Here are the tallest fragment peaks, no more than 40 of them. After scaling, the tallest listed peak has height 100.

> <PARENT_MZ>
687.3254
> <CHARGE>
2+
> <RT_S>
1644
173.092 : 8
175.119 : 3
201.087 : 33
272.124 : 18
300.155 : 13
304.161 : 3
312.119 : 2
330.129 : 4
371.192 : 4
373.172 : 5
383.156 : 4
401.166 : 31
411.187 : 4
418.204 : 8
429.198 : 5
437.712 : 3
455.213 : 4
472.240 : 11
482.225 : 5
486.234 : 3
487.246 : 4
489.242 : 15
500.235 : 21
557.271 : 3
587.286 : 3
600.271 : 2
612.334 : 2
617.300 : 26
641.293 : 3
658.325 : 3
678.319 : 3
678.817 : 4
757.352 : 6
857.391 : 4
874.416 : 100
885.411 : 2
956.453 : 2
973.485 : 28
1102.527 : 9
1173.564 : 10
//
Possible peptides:
1. AEAEVWAQANER (confident, 99%)
Monoisotopic mass: 1372.6371 Da | Observed mass: 1372.636 Da | Residues whose order the peaks leave open: A1-E2, W6-A7
Assignments:
173.092 → a2
175.119 → y1
201.087 → b2
272.124 → b3
300.155 → internal AEV
304.161 → y2
312.119 → internal EAE-H2O
330.129 → internal EAE
373.172 → a4
383.156 → b4-H2O
401.166 → b4
418.204 → y3
429.198 → y7-NH3++
437.712 → y7++
472.240 → a5
482.225 → b5-H2O
486.234 → internal AEVW
487.246 → y8++
489.242 → y4
500.235 → b5
587.286 → y10++
600.271 → y5-NH3
617.300 → y5
678.319 → p-H2O++
678.817 → p-NH3++
757.352 → b7
857.391 → y7-NH3
874.416 → y7
885.411 → b8
956.453 → b9
973.485 → y8
1102.527 → y9
1173.564 → y10

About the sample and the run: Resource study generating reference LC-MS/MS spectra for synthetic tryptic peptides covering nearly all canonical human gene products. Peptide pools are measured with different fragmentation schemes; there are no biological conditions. Sample conditions: run type: standard. Tandem mass spectra were obtained by HCD. Material: synthetic peptides.